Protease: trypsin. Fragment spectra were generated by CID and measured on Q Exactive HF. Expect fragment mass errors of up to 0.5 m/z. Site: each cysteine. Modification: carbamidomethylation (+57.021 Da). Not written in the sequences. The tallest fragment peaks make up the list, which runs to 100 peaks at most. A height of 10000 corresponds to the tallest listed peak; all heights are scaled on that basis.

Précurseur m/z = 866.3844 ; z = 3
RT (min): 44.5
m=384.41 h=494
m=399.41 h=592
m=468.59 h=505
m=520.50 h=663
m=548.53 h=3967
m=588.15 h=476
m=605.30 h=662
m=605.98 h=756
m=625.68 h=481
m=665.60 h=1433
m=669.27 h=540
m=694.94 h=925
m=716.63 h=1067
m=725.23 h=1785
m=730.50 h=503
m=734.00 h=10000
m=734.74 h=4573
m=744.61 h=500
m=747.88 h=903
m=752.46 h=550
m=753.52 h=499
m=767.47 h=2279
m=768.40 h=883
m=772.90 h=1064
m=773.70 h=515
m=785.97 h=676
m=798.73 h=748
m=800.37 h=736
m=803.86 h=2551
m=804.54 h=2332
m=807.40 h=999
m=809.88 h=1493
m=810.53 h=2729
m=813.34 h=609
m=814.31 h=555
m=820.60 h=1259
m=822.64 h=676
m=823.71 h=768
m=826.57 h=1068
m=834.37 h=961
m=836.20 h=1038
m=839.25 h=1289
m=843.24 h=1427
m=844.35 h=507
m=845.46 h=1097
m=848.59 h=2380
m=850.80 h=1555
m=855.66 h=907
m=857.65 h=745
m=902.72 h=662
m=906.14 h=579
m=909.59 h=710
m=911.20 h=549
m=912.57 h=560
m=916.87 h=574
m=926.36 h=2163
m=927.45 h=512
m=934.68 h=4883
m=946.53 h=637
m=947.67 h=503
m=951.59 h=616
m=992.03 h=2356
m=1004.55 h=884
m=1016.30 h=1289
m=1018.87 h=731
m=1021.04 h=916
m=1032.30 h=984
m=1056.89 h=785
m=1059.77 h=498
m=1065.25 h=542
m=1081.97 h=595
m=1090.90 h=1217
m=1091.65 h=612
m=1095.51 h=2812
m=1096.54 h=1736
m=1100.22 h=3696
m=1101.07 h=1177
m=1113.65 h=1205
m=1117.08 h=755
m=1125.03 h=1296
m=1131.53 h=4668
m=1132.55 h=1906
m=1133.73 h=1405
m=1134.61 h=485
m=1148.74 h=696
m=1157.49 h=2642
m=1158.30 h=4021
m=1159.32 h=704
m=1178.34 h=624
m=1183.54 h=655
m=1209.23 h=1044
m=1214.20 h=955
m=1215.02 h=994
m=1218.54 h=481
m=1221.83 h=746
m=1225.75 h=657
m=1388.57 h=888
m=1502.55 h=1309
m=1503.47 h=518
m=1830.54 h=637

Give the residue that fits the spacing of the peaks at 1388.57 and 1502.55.
The gap amounts to 113.98; the matching residue is asparagine (N) at residue mass 114.04.

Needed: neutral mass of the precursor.
It comes to 2596.131 Da, via (m/z − 1.00728) × 3.

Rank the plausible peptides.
{"GLLDSEDCKLPCNPCAPDHSPSK": "high"}

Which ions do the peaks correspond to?
384.41 y7^2+
399.41 b4
548.53 y10^2+
605.30 y11^2+
694.94 b12^2+
730.50 b7
734.00 y13^2+
767.47 y7
768.40 y7 M+1
800.37 b14^2+
809.88 y21^3+
845.46 y15-H2O^2+
934.68 y16^2+
992.03 y17^2+
1090.90 b19^2+ or y19-H2O^2+
1095.51 y10
1096.54 y10 M+1
1100.22 y19^2+
1113.65 b10-H2O
1125.03 b20-H2O^2+
1131.53 b10
1132.55 b10 M+1
1157.49 y20^2+
1214.20 y21^2+
1388.57 b12
1502.55 b13
1503.47 b13 M+1

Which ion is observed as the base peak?
The peak at m/z 734.00 comes from y13^2+, that is, the last 13 residues (PCNPCAPDHSPSK), charge 2+.

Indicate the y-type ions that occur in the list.
y7, y10, y11, y13, y16, y17, y19, y20 and y21.

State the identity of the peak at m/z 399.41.
The peak at m/z 399.41 is assigned to b4, which represents the first 4 residues (GLLD), charge 1+.